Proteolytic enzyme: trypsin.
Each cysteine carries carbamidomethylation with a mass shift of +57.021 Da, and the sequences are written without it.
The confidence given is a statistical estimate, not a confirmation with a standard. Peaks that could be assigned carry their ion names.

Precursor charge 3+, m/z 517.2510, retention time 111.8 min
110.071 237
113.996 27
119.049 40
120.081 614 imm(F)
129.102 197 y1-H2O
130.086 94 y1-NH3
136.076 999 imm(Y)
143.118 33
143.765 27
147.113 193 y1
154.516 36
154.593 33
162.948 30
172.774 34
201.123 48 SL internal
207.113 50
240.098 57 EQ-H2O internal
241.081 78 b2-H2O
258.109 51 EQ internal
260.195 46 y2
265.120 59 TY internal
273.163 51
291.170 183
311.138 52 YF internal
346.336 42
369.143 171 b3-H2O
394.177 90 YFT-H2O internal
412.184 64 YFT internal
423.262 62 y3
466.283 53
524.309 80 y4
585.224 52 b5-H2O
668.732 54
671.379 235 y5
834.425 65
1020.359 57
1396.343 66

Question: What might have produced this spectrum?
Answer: {"EEQESLYFTYIK": "98%"}

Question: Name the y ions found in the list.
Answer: y1, y2, y3, y4 and y5.

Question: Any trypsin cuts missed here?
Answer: There are none.

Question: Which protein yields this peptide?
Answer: Type IIS restriction enzyme R protein (MBOIIR) (A0A6F8EMR2, Helicobacter pylori), residues 387 to 398.

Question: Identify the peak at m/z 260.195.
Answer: The peak at m/z 260.195 is assigned to y2, which represents the last 2 residues (IK), charge 1+.